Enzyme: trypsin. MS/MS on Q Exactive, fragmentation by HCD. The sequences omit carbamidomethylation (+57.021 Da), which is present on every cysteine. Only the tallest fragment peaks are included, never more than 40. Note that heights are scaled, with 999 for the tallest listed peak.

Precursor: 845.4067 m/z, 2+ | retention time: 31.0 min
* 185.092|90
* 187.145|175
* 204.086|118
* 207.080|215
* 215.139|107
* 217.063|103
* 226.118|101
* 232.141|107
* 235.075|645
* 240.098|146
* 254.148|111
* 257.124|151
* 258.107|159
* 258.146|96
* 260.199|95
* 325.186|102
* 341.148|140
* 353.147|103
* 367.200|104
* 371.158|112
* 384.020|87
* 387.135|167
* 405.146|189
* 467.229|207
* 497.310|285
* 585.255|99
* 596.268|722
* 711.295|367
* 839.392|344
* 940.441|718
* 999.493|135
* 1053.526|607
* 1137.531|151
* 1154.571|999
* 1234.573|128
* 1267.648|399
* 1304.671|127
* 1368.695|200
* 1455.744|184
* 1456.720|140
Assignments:
y3	467.229
y4	596.268
y5	711.295
y6	839.392
y7	940.441
y8	1053.526
y9	1154.571
y10	1267.648
y11	1368.695
y12	1455.744
b2	235.075
y9-NH3	1137.531
b2-H2O	217.063
b3-CH4SO	258.107
b4-H2O	405.146
a2	207.080
internal-TL-CO	187.145
internal-TL	215.139
Sequence: M[+15.9949]SSTLTLTKDEYER (confidence 99%)
Formula: C70H116N18O28S | Mass error: +3.6 ppm | Bond coverage: 10 of 13 | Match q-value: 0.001